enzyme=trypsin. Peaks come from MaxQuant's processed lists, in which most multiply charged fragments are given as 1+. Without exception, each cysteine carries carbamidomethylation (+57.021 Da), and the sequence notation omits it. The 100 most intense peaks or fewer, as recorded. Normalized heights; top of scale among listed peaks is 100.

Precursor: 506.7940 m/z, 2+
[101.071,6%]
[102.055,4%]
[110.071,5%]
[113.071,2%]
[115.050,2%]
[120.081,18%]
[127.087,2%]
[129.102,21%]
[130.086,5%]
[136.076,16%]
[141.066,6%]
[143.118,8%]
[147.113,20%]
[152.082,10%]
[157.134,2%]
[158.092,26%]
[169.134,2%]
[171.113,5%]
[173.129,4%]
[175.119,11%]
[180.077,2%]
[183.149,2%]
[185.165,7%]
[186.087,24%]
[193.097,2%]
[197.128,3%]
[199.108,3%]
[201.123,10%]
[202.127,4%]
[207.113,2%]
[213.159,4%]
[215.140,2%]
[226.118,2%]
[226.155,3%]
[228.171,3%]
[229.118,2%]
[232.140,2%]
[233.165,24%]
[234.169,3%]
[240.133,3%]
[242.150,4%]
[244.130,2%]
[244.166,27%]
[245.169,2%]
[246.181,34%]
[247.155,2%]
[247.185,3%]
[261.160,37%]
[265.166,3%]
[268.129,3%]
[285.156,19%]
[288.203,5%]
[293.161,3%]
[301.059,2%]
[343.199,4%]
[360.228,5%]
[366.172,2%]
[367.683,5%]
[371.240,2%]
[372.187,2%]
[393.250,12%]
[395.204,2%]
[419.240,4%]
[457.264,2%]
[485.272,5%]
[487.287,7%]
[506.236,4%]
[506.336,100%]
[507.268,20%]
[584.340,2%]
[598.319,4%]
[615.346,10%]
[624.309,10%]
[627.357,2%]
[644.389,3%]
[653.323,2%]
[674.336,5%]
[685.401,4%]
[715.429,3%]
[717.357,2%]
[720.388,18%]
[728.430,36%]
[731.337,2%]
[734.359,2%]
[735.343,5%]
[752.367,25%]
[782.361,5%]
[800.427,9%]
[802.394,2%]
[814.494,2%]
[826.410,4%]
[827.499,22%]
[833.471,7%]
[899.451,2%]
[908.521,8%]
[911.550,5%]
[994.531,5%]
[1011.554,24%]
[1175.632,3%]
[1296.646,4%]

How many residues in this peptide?
10 residues in total.

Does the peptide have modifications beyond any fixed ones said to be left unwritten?
None to report.

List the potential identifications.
{"NAVLQSGVPK": "very strong, 99%"}

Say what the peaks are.
m/z 101.071: immonium Q
m/z 129.102: y1-H2O
m/z 130.086: y1-NH3
m/z 147.113: y1
m/z 158.092: a2
m/z 186.087: b2
m/z 226.118: SGV-H2O internal
m/z 226.155: y2-H2O
m/z 244.130: SGV internal
m/z 244.166: y2
m/z 245.169: y2 M+1
m/z 268.129: b3-NH3
m/z 285.156: b3
m/z 372.187: QSGV internal
m/z 487.287: y5
m/z 598.319: y6-NH3
m/z 615.346: y6
m/z 653.323: b7-NH3
m/z 728.430: y7
m/z 827.499: y8

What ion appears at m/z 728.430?
The peak at m/z 728.430 comes from y7, that is, the last 7 residues (LQSGVPK), charge 1+.

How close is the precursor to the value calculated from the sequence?
With a calculated m/z of 506.7929, the error comes to +2.1 ppm.

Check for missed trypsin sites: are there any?
No missed cleavages.